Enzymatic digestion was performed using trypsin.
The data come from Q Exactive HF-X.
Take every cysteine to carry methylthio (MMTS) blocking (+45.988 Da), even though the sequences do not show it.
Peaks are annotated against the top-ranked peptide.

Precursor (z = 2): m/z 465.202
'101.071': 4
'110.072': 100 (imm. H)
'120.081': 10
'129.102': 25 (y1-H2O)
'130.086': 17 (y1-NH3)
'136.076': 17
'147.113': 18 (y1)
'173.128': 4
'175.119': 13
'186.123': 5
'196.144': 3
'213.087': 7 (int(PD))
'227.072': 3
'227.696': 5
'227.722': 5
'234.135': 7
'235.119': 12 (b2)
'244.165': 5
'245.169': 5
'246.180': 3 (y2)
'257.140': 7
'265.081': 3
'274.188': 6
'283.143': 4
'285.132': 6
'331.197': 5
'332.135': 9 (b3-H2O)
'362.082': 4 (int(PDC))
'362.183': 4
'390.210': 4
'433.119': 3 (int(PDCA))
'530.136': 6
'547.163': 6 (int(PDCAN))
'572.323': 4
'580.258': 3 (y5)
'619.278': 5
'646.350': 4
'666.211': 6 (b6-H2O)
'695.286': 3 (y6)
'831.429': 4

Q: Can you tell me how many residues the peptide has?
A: Number of residues: 8.

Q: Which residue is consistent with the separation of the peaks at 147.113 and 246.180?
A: Peak-to-peak difference 99.067; matches valine (V), residue mass 99.068.

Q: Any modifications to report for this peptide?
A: No reportable modification.

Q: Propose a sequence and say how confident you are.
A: HPDCANVK
Match confidence: 95%